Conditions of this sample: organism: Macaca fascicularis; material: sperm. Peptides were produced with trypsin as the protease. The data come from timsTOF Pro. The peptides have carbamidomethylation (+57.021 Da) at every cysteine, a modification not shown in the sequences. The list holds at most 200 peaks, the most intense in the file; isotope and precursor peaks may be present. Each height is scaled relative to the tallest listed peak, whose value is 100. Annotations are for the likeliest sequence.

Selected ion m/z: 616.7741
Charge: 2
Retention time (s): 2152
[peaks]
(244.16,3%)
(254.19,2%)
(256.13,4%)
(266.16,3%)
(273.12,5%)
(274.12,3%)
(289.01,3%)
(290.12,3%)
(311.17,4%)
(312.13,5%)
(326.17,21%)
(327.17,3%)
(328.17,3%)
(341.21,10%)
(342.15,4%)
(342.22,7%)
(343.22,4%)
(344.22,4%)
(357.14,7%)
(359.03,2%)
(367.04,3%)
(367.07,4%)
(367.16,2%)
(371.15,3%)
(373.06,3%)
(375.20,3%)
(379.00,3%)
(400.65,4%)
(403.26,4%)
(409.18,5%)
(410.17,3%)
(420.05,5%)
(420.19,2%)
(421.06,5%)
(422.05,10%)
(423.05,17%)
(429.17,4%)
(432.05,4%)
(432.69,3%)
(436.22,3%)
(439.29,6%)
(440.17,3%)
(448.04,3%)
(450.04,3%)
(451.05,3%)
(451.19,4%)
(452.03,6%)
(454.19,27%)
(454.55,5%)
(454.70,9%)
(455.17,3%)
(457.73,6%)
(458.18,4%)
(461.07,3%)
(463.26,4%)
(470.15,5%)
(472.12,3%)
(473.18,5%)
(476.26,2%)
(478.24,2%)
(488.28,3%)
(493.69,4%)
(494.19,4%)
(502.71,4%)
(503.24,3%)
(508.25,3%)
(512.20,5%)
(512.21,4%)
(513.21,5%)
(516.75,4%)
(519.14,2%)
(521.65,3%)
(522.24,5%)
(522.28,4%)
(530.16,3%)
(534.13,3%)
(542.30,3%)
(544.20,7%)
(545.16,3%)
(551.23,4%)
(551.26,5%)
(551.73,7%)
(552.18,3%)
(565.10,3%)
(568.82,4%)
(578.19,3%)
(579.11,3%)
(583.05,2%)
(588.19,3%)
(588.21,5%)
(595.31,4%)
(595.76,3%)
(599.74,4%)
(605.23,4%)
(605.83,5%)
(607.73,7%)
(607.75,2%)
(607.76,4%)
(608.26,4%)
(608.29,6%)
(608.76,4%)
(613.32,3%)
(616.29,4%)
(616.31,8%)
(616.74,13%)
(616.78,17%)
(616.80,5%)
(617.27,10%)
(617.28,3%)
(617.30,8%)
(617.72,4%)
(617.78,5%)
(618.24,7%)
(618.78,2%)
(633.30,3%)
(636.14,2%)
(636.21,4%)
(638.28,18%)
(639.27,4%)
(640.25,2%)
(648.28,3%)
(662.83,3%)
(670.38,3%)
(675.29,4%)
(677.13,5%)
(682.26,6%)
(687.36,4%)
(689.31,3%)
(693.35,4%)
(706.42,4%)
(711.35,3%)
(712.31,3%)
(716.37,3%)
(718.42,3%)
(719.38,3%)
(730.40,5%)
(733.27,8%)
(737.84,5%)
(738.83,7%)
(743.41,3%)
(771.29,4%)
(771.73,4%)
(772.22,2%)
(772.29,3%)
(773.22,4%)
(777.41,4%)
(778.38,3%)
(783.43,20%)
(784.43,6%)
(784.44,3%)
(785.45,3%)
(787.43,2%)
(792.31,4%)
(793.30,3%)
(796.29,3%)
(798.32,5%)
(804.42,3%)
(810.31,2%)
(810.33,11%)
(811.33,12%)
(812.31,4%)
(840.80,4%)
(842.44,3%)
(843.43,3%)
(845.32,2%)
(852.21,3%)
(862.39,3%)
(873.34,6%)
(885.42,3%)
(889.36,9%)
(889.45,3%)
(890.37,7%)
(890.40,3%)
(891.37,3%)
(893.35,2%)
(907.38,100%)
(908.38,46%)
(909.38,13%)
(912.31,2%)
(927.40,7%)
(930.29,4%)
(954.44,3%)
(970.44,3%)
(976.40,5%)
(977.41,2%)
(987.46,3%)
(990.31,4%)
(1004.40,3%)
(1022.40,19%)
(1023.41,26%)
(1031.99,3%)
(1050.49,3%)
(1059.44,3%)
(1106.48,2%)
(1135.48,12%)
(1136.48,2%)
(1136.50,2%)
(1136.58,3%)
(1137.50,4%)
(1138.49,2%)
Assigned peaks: 273.12 -> y2-NH3 | 326.17 -> b3 | 327.17 -> b3 13C | 357.14 -> internal PGDS | 420.19 -> y3-NH3 | 454.19 -> y8++ | 454.70 -> y8++ 13C | 551.26 -> y4 | 607.76 -> precursor-H2O++ | 618.24 -> internal PGDSNF | 638.28 -> y5 | 792.31 -> y7-H2O | 793.30 -> y7-NH3 | 810.33 -> y7 | 811.33 -> y7 13C | 889.36 -> y8-H2O | 890.37 -> y8-H2O 13C | 891.37 -> y8-H2O 13C2 | 907.38 -> y8 | 908.38 -> y8 13C | 1004.40 -> y9-H2O | 1022.40 -> y9 | 1135.48 -> y10 | 1136.48 -> y10 13C
Peptide matches:
1. PLDPGDSNFDR, probability 0.99
Modifications: none
Formula: C52H77N15O20
Share of listed intensity explained: 31%
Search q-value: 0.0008
Order not shown by the fragments: G5-D6, N8-R11